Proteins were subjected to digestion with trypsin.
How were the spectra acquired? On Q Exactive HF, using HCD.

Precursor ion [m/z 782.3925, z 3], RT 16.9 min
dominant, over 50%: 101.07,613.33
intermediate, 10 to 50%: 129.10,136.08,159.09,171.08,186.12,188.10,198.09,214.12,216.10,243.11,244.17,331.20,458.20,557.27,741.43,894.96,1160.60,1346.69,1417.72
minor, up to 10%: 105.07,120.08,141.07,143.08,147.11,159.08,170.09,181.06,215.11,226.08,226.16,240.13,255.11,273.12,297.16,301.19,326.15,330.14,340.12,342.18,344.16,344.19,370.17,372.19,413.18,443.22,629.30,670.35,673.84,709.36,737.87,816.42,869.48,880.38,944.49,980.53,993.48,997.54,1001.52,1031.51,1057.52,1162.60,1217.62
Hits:
1) [Carbamidomethyl]-ASQNVGTNVAWYQQKPGQSPK (medium)
Peak annotations: y1 +K = 147.11; y2 +P = 244.17; y3 +S = 331.20; y6 +PGQ = 613.33; y7 +K = 741.43; y8 +Q = 869.48; y9 +Q = 997.54; y10 +Y = 1160.60; y11 +W = 1346.69; y11++ = 673.84; y12 +A = 1417.72; y12++ = 709.36; y16++ = 894.96; y17++ +V = 944.49; y18++ +N = 1001.52; b2 +[Carbamidomethyl]-AS = 216.10; b3 +Q = 344.16; b4 +N = 458.20; b5 +V = 557.27; y1-H2O = 129.10; y2-H2O = 226.16; b2-H2O = 198.09; b3-H2O = 326.15; a1 = 101.07; a2 = 188.10; int. GT-H2O = 141.07; int. GT = 159.08; int. NV-CO = 186.12; int. NV = 214.12; int. QN-CO = 215.11; int. QN = 243.11; int. GTN-H2O = 255.11; int. GTN = 273.12; int. SQN = 330.14; int. QNV = 342.18; int. PGQS = 370.17; int. NVGT = 372.19; imm Y = 136.08; imm W = 159.09